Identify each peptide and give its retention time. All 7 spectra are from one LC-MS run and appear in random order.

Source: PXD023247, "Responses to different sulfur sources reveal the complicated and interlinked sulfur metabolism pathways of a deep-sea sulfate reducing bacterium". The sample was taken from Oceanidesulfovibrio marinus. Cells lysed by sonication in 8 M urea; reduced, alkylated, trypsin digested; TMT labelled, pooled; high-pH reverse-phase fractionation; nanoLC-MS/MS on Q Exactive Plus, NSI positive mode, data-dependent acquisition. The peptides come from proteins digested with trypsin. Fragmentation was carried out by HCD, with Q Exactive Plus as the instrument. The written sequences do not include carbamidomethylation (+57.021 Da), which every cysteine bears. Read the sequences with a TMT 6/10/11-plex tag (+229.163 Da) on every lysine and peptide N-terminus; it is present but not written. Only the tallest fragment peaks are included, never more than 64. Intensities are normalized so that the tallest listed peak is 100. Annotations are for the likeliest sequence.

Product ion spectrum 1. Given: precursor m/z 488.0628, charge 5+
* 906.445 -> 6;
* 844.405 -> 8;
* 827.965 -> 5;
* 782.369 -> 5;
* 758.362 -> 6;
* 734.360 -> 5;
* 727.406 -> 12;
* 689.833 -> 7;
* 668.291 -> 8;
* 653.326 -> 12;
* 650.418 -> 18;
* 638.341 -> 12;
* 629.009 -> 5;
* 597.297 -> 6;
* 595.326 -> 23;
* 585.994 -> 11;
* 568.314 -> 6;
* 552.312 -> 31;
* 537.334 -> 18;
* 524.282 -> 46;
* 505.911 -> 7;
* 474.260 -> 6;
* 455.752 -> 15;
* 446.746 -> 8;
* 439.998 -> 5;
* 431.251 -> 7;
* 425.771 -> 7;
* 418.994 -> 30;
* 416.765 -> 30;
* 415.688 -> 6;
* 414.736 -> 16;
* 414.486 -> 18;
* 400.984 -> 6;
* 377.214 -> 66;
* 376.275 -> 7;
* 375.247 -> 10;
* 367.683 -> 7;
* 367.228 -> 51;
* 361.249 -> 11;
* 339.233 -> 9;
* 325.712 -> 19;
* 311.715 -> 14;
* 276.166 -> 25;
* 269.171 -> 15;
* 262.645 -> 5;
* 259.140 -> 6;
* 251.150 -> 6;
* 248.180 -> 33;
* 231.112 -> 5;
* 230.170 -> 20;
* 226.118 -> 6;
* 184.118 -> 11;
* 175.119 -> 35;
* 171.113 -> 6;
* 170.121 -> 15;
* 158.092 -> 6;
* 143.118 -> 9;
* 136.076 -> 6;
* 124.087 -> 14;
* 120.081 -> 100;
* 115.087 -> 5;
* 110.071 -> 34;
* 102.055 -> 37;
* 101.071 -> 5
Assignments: [(175.12, "y1"), (276.17, "y2"), (377.21, "y3"), (524.28, "y4"), (262.65, "y4(2+)"), (653.33, "y5"), (782.37, "y6"), (689.83, "y11(2+)"), (758.36, "y12(2+)"), (505.91, "y12(3+)"), (844.41, "y14(2+)"), (367.23, "b1"), (184.12, "b1(2+)"), (537.33, "b3"), (269.17, "b3(2+)"), (650.42, "b4"), (325.71, "b4(2+)"), (375.25, "b5(2+)"), (425.77, "b6(2+)"), (827.97, "b13(2+)"), (552.31, "b13(3+)"), (595.33, "b14(3+)"), (638.34, "b15(3+)"), (158.09, "y1-17"), (259.14, "y2-17"), (416.77, "b6-18(2+)"), (339.23, "a1"), (143.12, "int(LG-28)"), (171.11, "int(LG)"), (102.06, "imm E"), (110.07, "imm H"), (120.08, "imm F"), (230.17, "intact tag")]
Best candidate: HLGLVTAHDRPLDEEFTTR
ID confidence: 99%
Could also be: -
RT: 28.4 min

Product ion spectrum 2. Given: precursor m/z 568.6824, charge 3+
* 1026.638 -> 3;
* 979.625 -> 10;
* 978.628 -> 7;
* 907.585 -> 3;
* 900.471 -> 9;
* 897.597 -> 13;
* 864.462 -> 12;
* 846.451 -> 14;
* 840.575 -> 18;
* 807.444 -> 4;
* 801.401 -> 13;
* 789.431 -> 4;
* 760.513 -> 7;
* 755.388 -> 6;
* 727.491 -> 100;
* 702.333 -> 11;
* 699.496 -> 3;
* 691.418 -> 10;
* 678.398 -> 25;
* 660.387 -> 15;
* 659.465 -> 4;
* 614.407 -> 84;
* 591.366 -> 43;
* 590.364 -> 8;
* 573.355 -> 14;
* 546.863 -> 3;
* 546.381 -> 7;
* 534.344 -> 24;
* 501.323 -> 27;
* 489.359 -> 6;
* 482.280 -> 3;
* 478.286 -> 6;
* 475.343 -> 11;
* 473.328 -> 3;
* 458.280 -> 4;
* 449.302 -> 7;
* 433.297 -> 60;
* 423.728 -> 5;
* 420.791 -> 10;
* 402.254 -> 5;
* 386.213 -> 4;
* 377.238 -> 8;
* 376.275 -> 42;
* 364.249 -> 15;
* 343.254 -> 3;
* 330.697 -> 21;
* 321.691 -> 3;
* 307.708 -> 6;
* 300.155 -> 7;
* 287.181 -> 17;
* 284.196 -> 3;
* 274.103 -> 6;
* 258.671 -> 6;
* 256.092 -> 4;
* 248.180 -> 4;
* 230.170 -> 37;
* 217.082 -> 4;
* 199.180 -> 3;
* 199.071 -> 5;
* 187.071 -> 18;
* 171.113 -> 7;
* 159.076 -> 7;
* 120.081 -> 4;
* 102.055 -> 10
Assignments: [(376.28, "y1"), (433.30, "y2"), (534.34, "y3"), (591.37, "y4"), (678.40, "y5"), (807.44, "y6"), (864.46, "y7"), (402.25, "b2"), (501.32, "b3"), (614.41, "b4"), (727.49, "b5"), (840.58, "b6"), (897.60, "b7"), (1026.64, "b8"), (258.67, "y3-18(2+)"), (573.36, "y4-18"), (287.18, "y4-18(2+)"), (660.39, "y5-18"), (330.70, "y5-18(2+)"), (789.43, "y6-18"), (846.45, "y7-18"), (423.73, "y7-18(2+)"), (473.33, "a3"), (699.50, "a5"), (159.08, "int(GT)"), (171.11, "int(LG)"), (187.07, "int(GE)"), (199.07, "int(ES-18)"), (217.08, "int(ES)"), (256.09, "int(GES-18)"), (274.10, "int(GES)"), (284.20, "int(LLG)"), (300.16, "int(LGE)"), (102.06, "imm E"), (230.17, "intact tag")]
Best candidate: ATVLLLGESGTGK
ID confidence: 99%
Could also be: -
RT: 44.2 min

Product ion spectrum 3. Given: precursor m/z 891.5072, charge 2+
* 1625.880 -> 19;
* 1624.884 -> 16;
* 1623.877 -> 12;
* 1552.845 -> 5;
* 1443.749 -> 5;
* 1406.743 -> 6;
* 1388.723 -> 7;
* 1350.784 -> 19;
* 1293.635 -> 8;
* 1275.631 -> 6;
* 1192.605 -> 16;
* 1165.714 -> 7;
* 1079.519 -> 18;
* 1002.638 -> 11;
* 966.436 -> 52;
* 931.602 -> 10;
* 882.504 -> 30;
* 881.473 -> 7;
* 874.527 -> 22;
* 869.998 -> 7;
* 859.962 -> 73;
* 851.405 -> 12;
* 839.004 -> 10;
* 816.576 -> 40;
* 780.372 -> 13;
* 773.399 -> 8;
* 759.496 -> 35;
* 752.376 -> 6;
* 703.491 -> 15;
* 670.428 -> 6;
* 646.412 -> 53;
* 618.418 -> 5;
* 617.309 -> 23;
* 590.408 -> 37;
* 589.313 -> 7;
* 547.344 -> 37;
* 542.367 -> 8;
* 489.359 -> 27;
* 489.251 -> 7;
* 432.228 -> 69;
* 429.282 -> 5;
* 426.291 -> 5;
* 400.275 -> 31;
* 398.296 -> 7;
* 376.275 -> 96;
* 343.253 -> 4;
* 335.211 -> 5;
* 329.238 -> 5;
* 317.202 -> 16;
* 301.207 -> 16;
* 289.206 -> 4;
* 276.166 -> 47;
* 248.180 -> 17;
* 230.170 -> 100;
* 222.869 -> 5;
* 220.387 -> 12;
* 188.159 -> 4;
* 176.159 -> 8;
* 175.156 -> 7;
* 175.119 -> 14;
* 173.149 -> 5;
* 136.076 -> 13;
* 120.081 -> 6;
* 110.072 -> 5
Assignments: [(376.28, "y1"), (489.36, "y2"), (590.41, "y3"), (703.49, "y4"), (816.58, "y5"), (931.60, "y6"), (1002.64, "y7"), (1350.78, "y10"), (317.20, "b1"), (432.23, "b2"), (489.25, "b3"), (617.31, "b4"), (780.37, "b5"), (851.41, "b6"), (966.44, "b7"), (1079.52, "b8"), (1192.61, "b9"), (1406.74, "b11"), (1275.63, "b10-18"), (1388.72, "b11-18"), (289.21, "a1"), (589.31, "a4"), (752.38, "a5"), (882.50, "p-18(2+)"), (136.08, "imm Y"), (230.17, "intact tag")]
Best candidate: SDGQYADLLTIK
ID confidence: 99%
Could also be: -
RT: 44.9 min

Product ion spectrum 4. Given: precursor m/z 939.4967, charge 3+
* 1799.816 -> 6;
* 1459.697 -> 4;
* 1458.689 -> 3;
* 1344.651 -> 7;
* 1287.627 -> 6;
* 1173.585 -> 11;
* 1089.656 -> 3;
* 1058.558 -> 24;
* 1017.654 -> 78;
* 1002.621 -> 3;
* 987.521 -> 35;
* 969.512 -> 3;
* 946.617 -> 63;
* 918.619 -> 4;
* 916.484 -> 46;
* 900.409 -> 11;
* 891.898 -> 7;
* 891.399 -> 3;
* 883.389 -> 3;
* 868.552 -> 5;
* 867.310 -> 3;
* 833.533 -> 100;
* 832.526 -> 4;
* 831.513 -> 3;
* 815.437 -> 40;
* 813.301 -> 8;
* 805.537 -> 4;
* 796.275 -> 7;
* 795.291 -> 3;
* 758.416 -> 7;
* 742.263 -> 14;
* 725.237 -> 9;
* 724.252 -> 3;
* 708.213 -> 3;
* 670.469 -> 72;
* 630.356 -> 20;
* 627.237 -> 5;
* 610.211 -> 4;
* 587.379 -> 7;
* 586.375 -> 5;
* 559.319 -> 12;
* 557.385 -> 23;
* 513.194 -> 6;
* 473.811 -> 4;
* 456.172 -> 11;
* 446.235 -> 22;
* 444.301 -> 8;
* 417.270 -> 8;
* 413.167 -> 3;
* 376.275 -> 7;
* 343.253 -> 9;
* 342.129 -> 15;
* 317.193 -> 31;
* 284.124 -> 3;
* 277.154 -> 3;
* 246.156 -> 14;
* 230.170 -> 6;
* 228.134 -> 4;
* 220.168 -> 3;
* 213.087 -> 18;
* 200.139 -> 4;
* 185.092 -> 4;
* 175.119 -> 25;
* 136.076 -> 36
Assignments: [(175.12, "y1"), (246.16, "y2"), (317.19, "y3"), (446.24, "y4"), (559.32, "y5"), (630.36, "y6"), (758.42, "y7"), (815.44, "y8"), (916.48, "y9"), (987.52, "y10"), (1058.56, "y11"), (1173.59, "y12"), (1287.63, "y13"), (1344.65, "y14"), (1458.69, "y15"), (1799.82, "y18"), (900.41, "y18(2+)"), (343.25, "b1"), (444.30, "b2"), (557.39, "b3"), (670.47, "b4"), (833.53, "b5"), (946.62, "b6"), (1017.65, "b7"), (969.51, "y10-18"), (891.40, "y18-18(2+)"), (891.90, "y18-17(2+)"), (805.54, "a5"), (918.62, "a6"), (185.09, "int(PD-28)"), (213.09, "int(PD)"), (277.15, "int(LY)"), (284.12, "int(APD)"), (342.13, "int(PDE)"), (413.17, "int(APDE)"), (456.17, "int(PDEN)"), (513.19, "int(PDENG)"), (627.24, "int(PDENGN)"), (136.08, "imm Y"), (230.17, "intact tag"), (1459.70, "y15 iso1")]
Best candidate: ITLLYIAPDENGNDAATGQALEAAR
ID confidence: 99%
Could also be: -
RT: 51.9 min

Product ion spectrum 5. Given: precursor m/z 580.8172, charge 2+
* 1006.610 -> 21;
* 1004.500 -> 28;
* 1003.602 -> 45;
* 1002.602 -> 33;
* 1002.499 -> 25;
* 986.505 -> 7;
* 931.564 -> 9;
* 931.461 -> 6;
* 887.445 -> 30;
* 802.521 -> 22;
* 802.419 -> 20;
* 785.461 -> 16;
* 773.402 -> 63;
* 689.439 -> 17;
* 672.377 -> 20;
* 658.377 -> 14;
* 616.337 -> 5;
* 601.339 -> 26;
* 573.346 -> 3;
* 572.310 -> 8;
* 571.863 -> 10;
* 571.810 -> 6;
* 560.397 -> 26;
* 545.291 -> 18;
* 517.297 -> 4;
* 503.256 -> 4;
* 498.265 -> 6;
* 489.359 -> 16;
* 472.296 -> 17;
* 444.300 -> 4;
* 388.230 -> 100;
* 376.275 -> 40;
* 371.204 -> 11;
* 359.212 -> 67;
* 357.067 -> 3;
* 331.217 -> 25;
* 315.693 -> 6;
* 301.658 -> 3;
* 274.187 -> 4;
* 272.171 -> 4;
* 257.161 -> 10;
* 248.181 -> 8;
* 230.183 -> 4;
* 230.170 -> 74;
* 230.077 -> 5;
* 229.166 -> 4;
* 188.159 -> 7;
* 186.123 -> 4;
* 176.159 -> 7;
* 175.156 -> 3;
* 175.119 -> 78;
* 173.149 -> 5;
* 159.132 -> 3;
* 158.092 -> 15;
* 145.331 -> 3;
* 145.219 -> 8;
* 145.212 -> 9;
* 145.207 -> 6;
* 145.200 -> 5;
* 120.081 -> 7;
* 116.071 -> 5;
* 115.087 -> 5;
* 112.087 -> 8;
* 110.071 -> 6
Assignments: [(175.12, "y1"), (274.19, "y2"), (388.23, "y3"), (503.26, "y4"), (616.34, "y5"), (802.42, "y6"), (359.21, "b1"), (545.29, "b2"), (658.38, "b3"), (773.40, "b4"), (887.45, "b5"), (986.51, "b6"), (158.09, "y1-17"), (257.16, "y2-17"), (371.20, "y3-17"), (331.22, "a1"), (517.30, "a2"), (571.81, "p-18(2+)"), (230.08, "int(DN)"), (112.09, "imm R-17"), (230.17, "intact tag"), (572.31, "p-18(2+) iso1")]
Best candidate: EWLDNVR
ID confidence: 99%
Could also be: -
RT: 31.7 min

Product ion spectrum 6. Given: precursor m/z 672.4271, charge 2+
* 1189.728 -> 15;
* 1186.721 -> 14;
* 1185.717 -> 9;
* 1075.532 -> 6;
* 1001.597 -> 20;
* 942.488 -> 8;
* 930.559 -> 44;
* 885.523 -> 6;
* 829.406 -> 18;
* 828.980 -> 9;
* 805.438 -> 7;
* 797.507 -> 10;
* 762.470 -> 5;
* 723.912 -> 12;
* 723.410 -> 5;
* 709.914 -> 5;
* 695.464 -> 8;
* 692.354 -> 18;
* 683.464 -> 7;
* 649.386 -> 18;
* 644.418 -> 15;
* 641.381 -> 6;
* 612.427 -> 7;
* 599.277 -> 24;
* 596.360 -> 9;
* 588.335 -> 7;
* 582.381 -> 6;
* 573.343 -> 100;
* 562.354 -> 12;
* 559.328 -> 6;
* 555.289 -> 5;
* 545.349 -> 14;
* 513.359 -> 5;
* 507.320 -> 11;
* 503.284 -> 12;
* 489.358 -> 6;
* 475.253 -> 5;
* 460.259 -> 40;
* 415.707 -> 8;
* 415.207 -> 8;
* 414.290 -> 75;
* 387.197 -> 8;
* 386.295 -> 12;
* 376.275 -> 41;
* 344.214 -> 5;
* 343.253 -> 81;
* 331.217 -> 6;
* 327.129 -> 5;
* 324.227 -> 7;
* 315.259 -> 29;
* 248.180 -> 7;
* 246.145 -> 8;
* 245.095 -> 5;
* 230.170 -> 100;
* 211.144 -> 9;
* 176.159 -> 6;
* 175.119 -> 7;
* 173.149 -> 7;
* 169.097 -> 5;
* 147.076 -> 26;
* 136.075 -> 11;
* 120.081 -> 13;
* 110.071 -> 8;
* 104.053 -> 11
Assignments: [(376.28, "y1"), (562.35, "y2"), (649.39, "y3"), (762.47, "y4"), (930.56, "y6"), (1001.60, "y7"), (343.25, "b1"), (414.29, "b2"), (582.38, "b4"), (695.46, "b5"), (315.26, "a1"), (386.30, "a2"), (555.29, "int(PALSW)"), (230.17, "intact tag")]
Best candidate: LAPALSWK
ID confidence: 99%
Could also be: -
RT: 46.2 min

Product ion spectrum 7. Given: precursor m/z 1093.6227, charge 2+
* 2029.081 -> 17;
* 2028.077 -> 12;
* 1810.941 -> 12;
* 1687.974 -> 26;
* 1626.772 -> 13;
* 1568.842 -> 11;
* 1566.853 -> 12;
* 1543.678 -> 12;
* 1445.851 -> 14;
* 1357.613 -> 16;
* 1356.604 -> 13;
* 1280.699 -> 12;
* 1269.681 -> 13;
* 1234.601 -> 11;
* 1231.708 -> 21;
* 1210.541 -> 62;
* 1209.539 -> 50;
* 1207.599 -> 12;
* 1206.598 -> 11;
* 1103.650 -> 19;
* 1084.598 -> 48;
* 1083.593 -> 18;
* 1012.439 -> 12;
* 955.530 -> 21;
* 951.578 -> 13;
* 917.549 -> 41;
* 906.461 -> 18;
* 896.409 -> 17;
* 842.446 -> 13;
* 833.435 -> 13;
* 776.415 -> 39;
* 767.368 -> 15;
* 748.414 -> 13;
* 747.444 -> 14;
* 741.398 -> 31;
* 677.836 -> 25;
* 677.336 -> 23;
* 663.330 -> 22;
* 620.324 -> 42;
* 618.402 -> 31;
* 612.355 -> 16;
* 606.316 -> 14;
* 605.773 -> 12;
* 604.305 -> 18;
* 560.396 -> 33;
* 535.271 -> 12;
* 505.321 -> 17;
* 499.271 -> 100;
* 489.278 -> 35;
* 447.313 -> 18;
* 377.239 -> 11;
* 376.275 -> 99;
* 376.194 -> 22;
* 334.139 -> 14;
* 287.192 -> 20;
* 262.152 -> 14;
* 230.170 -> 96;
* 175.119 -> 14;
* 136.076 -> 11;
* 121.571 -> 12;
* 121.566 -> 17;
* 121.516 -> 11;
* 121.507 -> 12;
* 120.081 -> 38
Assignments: [(376.28, "y1"), (505.32, "y2"), (618.40, "y3"), (747.44, "y4"), (917.55, "y6"), (1103.65, "y8"), (1231.71, "y9"), (1445.85, "y11"), (1687.97, "y13"), (287.19, "b1"), (499.27, "b3"), (612.36, "b4"), (741.40, "b5"), (842.45, "b6"), (955.53, "b7"), (1083.59, "b8"), (1269.68, "b10"), (1568.84, "b13"), (230.17, "intact tag")]
Best candidate: GPDLETIQSVGLELEK
ID confidence: 99%
Could also be: -
RT: 52.0 min